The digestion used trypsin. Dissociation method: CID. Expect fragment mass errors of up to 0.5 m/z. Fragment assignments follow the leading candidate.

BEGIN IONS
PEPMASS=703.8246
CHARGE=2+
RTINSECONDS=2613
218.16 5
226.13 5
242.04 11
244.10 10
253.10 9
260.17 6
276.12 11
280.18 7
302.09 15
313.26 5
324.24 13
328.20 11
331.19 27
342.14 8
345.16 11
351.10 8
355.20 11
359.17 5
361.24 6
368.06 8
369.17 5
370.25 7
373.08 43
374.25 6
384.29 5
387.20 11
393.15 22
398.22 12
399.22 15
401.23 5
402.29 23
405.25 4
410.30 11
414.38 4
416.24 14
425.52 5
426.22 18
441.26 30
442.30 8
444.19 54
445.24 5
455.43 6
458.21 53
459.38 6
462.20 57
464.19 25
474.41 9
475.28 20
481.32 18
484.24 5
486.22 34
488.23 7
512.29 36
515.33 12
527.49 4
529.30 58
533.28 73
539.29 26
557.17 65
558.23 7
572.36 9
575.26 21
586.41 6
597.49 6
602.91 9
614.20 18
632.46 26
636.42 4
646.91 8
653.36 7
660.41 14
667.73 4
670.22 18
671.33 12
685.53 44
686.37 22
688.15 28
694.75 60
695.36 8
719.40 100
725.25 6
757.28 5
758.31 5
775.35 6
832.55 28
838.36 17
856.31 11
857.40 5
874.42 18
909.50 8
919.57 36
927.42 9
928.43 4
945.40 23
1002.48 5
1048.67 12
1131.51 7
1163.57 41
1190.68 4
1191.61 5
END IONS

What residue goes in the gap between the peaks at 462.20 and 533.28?
The observed gap, 71.08, agrees with the residue mass of alanine (A), 71.04.

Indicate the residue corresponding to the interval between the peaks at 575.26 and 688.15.
The separation is 112.89, consistent with leucine or isoleucine (L/I) at residue mass 113.08.

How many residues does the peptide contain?
The peptide has 13 residues.

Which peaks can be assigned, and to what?
226.13 (b2-H2O) | 244.10 (b2) | 276.12 (y2) | 331.19 (a3) | 342.14 (b3-NH3) | 359.17 (b3) | 387.20 (y3-H2O) | 405.25 (y3) | 444.19 (y4-H2O) | 462.20 (y4) | 488.23 (b4) | 533.28 (y5) | 557.17 (b5-H2O) | 575.26 (b5) | 632.46 (y6) | 646.91 (y12 2+) | 670.22 (b6-H2O) | 688.15 (b6) | 694.75 (precursor-H2O 2+) | 719.40 (y7) | 757.28 (b7-H2O) | 758.31 (b7-NH3) | 775.35 (b7) | 832.55 (y8) | 856.31 (b8-H2O) | 874.42 (b8) | 919.57 (y9) | 927.42 (b9-H2O) | 945.40 (b9) | 1002.48 (b10) | 1048.67 (y10) | 1131.51 (b11) | 1163.57 (y11)

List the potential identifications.
NEDESLSVAGETR
Certainty: firm

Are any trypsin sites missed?
None.

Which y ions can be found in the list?
y2, y3, y4, y5, y6, y7, y8, y9, y10, y11 and y12.